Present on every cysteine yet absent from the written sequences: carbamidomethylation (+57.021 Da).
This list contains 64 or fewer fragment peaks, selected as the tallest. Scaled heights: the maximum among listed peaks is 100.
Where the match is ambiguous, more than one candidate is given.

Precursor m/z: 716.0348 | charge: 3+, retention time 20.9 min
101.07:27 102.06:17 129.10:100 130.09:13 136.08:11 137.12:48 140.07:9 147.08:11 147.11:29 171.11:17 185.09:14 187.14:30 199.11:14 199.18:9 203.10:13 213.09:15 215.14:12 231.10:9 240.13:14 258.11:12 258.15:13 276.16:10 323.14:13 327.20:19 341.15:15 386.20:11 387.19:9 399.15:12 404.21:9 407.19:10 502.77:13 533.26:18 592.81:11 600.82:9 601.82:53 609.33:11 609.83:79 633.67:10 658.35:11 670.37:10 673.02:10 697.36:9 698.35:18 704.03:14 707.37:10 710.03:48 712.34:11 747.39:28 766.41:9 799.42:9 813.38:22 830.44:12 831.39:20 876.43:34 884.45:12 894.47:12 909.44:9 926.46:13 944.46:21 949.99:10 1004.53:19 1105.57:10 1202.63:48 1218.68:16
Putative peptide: ETQEKNTLPTKETIEQEK
ID confidence: 0.99
Elemental formula: C90H152N24O36; Error: +1.1 ppm; Share of listed intensity explained: 69%; Protein's organism: Homo sapiens; Order not fixed by the main ion series: E4-T7, T13-I14
Peaks accounted for: 129.10 is y(1)-H2O | 601.82 is y(10)^2+ | 1202.63 is y(10) | 710.03 is parent-H2O^3+ | 876.43 is y(7) | 187.14 is internal TL-CO | 147.11 is y(1) | 747.39 is y(6) | 101.07 is Q immonium | 813.38 is b(7)-H2O | 944.46 is b(8) | 831.39 is b(7) | 327.20 is internal PTK | 1004.53 is y(8) | 533.26 is y(4) | 102.06 is a(1) | 171.11 is internal PT-CO | 213.09 is b(2)-H2O | 341.15 is b(3)-H2O | 199.11 is internal PT | 130.09 is y(1)-NH3 | 203.10 is a(2) | 258.15 is y(2)-H2O | 502.77 is y(8)^2+ | 926.46 is b(8)-H2O | 894.47 is y(15)^2+ | 215.14 is internal TL | 258.11 is internal QE | 658.35 is y(11)^2+ | 386.20 is y(3)-H2O | 592.81 is y(10)-H2O^2+ | 712.34 is b(6)-H2O | 407.19 is b(7)-H2O^2+ | 673.02 is y(17)^3+ | 276.16 is y(2) | 1105.57 is y(9) | 949.99 is y(16)-NH3^2+ | 670.37 is internal PTKETI | 231.10 is b(2) | 387.19 is y(3)-NH3 | 404.21 is y(3)

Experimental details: Species: Homo sapiens. How were the ions fragmented? By HCD.